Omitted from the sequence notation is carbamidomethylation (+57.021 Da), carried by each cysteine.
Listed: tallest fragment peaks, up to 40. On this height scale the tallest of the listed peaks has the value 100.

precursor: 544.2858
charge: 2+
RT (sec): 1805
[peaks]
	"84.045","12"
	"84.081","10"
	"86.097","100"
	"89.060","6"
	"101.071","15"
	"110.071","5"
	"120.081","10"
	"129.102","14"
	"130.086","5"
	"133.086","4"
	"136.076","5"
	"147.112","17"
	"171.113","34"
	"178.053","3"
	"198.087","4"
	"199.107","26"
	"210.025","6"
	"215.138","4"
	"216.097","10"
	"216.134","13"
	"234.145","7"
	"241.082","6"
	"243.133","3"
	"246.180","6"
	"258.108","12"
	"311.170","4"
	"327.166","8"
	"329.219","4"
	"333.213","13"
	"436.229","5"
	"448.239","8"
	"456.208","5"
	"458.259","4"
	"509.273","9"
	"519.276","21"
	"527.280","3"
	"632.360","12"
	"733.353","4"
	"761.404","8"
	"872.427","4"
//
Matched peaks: y1 +K at 147.112 | y2 +V at 246.180 | y3 +S at 333.213 | y4 +D at 448.239 | y5 +A at 519.276 | y6 +I at 632.360 | y7 +E at 761.404 | b2 +[Formyl]-GI at 199.107 | b3 +Q at 327.166 | b4 +E at 456.208 | y1-H2O at 129.102 | y1-NH3 at 130.086 | y8-NH3 at 872.427 | y8-H2O^2+ at 436.229 | a2 at 171.113 | internal EI-CO at 215.138 | internal EI at 243.133 | internal QE at 258.108 | immonium E-H2O at 84.045 | immonium K-NH3 at 84.081 | immonium L/I at 86.097 | immonium Q at 101.071
Proposed peptide: [Formyl]-GIQEIADSVK - 85%; something unlisted - 15%
PTMs: formylation on the N-terminus
Precursor error: +1.2 ppm
Backbone bonds with an ion: 8 of 9
Taxon: Mus musculus

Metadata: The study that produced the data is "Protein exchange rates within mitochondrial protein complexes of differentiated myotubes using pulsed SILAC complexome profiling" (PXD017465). The sample was prepared from Mus musculus. Differentiated mouse C2C12 myotubes were pulse-labelled with heavy SILAC amino acids for 6 or 7 hours. Mitochondrial complexes were separated by blue native PAGE and the gel was cut into 48 slices, to measure protein exchange rates within mitochondrial complexes. Experimental condition: strain: C2C12; material: differentiated myotubes, mitochondrial fraction; treatment: pulsed SILAC heavy arginine and lysine; time: 6 hours labelling. Digestion enzyme: trypsin. The mass spectrometer used was Q Exactive, with HCD as the fragmentation method.